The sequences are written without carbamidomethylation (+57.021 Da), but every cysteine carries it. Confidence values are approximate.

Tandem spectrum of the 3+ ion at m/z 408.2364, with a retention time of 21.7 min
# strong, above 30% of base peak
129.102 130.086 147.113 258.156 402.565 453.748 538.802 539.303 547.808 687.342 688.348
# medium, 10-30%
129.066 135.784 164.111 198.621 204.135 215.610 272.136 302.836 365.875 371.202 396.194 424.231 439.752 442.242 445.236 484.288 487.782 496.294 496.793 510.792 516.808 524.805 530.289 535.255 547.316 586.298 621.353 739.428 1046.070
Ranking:
- RDVIHREIGK 0.90
Modifications: none
Molecular formula: C52H91N19O15
Calculated mass: 1221.6942 Da
Precursor mass error: -5.6 ppm
Explained intensity: 51%
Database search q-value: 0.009
Assigned peaks: 129.102 (y1-H2O) | 130.086 (y1-NH3) | 147.113 (y1) | 204.135 (y2) | 272.136 (b2) | 371.202 (b3) | 402.565 (prec-NH3^3+) | 445.236 (b7-NH3^2+) | 453.748 (b7^2+) | 484.288 (b4) | 530.289 (b9-NH3^2+) | 538.802 (b9^2+) | 539.303 (b9^2+ isotope) | 621.353 (b5) | 739.428 (y6)

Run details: Organism(s): Trichoplusia ni. Experimental condition: strain: High Five cells; material: purified recombinant human UBR4/KCMF1/CALM1 complex with copurified insect proteins; extract: HisTrap affinity and size-exclusion purification. Enzyme used for proteolysis: trypsin. The spectra come from Orbitrap Exploris 480, and fragmentation was by HCD.